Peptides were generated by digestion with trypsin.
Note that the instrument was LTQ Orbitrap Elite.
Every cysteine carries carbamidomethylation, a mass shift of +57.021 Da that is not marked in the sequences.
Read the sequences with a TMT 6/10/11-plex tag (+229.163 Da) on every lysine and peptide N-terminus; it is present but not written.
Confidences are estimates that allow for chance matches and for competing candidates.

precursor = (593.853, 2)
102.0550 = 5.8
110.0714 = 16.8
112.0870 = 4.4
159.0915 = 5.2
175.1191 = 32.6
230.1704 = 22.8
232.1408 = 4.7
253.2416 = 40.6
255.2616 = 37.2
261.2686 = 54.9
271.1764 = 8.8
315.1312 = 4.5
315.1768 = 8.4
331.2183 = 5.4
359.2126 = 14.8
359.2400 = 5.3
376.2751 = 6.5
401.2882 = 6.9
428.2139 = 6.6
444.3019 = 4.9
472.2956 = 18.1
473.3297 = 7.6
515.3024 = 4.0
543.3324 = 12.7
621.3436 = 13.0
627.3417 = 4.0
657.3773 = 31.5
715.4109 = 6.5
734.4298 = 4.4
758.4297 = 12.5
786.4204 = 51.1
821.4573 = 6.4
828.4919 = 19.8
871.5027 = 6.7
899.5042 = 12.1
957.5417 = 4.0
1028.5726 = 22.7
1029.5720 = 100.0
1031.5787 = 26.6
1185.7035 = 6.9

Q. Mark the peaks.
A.
175.1191: y1
401.2882: y3
715.4109: y6
828.4919: y7
359.2126: b1
472.2956: b2
543.3324: b3
657.3773: b4
786.4204: b5
899.5042: b6
271.1764: y2-NH3
627.3417: y5-NH3
331.2183: a1
444.3019: a2
758.4297: a5
315.1312: internal-ANE
428.2139: internal-LANE
102.0550: imm E
112.0870: imm R-NH3
230.1704: whole tag

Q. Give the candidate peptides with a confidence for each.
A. ELANELLR (secure)

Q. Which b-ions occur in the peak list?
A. b1, b2, b3, b4, b5 and b6.

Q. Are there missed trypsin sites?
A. No missed sites.